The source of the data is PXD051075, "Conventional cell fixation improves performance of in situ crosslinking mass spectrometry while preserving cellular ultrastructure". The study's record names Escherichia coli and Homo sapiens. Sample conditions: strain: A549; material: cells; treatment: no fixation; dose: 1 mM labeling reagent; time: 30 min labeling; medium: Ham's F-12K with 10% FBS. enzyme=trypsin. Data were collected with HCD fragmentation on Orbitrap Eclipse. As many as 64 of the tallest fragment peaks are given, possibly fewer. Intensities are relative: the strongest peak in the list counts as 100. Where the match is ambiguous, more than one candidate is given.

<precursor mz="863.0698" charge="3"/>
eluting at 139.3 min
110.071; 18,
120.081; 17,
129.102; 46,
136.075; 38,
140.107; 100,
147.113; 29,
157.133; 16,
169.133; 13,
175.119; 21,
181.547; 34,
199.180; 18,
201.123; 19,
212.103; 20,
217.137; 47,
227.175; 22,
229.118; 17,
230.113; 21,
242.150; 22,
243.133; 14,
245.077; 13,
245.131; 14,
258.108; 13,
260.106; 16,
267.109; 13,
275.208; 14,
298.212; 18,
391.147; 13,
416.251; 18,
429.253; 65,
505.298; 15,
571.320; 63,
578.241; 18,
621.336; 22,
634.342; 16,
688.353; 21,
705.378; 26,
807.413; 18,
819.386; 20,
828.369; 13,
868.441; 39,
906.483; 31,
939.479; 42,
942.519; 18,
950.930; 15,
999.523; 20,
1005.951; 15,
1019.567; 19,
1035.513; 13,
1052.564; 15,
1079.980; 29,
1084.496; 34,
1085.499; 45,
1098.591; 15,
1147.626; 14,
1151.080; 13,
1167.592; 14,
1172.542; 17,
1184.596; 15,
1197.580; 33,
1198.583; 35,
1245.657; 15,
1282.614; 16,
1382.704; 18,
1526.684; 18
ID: MLK(+56.03)MQMLEDEDDLAYAETEKK (90%)
Modifications: propionylation on K3; Chemical formula: C110H179N25O40S3; Theoretical neutral mass: 2586.1903 Da; Precursor mass error: -1.1 ppm; Explained intensity: 37%; Cleavages seen: 16 of 20; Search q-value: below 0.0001; Taxon: Homo sapiens; Order not fixed by the main ion series: M1-L2, M4-Q5, D9-E10, T18-E19
Fragment matches: 429.25 b3 | 217.14 a2 | 129.10 y1-H2O | 939.48 y8 | 868.44 y7 | 136.08 imm Y | 147.11 y1 | 1079.98 y18²⁺ | 705.38 y6 | 688.35 b5 | 819.39 b6 | 1526.68 y13 | 634.34 y5 | 1282.61 y11 | 505.30 y4 | 1005.95 y17-NH3²⁺ | 1052.56 y9 | 245.13 b2 | 1167.59 y10 | 275.21 y2 | 828.37 y14²⁺ | 391.15 internal MQM